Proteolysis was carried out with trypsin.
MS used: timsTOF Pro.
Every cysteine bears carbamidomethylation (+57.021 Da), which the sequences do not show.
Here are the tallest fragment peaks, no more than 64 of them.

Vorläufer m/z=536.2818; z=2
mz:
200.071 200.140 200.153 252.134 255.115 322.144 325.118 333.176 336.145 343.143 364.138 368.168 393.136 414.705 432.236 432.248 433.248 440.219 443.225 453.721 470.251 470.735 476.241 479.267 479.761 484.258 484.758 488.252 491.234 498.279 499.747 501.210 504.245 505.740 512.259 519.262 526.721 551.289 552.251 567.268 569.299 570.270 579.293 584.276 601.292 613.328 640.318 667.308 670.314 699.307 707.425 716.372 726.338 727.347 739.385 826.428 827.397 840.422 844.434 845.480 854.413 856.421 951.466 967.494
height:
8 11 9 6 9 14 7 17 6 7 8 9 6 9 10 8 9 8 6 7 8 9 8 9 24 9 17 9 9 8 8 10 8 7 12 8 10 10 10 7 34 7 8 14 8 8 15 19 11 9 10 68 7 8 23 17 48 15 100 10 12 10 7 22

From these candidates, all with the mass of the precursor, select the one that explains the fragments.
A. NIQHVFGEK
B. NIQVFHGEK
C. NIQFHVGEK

The answer is C, NIQFHVGEK.

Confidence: confident
Assigned peaks: 844.434 -> y7; 716.372 -> y6; 827.397 -> y7-NH3; 569.299 -> y5; 739.385 -> b6; 333.176 -> y3; 826.428 -> y7-H2O; 640.318 -> b5; 512.259 -> internal-QFHV; 200.140 -> a2; 551.289 -> y5-H2O; 479.267 -> y8++; 470.251 -> y8-H2O++; 432.248 -> y4